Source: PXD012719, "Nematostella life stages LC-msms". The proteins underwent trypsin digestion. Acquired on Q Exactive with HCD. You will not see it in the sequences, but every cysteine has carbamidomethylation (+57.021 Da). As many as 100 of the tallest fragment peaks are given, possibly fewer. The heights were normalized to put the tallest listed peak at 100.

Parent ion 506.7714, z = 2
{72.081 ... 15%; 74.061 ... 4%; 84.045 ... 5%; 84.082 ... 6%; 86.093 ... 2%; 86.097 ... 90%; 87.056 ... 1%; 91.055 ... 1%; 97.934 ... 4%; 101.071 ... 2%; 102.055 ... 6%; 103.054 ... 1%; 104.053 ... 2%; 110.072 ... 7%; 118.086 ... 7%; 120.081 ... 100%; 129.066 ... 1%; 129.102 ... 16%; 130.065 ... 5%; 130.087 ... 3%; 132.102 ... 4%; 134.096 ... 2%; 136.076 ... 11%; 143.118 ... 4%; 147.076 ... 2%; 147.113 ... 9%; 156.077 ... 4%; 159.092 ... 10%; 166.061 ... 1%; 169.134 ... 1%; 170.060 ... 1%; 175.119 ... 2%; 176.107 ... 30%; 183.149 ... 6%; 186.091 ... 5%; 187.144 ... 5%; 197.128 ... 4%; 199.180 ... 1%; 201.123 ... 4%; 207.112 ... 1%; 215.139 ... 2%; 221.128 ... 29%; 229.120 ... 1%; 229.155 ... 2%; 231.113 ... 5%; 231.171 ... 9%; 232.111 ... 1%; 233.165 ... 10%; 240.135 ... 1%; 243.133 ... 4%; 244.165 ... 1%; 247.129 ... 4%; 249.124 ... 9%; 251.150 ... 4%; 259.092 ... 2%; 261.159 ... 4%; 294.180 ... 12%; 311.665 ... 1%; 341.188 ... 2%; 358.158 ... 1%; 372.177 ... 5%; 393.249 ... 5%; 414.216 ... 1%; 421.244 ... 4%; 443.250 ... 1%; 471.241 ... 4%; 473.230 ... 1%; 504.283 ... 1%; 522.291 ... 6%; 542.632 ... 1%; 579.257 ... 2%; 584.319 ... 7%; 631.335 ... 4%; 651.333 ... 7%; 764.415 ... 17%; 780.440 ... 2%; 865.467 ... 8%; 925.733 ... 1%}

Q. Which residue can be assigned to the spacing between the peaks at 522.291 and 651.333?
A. It works out to 129.042, which fits glutamate (E) (residue mass 129.043).

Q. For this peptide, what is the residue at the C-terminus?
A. Lysine [K].

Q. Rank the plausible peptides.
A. FTLEEVFK
Reliability: 99%

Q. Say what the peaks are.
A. 120.081 -> F immonium, 86.097 -> L/I immonium, 221.128 -> a2+, 764.415 -> y6+, 129.102 -> y1-H2O+, 72.081 -> V immonium, 294.180 -> y2+, 249.124 -> b2+, 147.113 -> y1+, 865.467 -> y7+, 651.333 -> y5+, 522.291 -> y4+, 84.082 -> K-NH3 immonium, 102.055 -> E immonium, 231.113 -> b2-H2O+, 372.177 -> int LEE, 187.144 -> int TL-CO, 84.045 -> E-H2O immonium, 393.249 -> y3+, 243.133 -> int LE, 471.241 -> int LEEV, 201.123 -> int EV-CO, 197.128 -> int TL-H2O, 74.061 -> T immonium, 130.087 -> y1-NH3+, 215.139 -> int TL, 259.092 -> int EE, 358.158 -> int EEV, 229.120 -> int EV, 504.283 -> y4-H2O+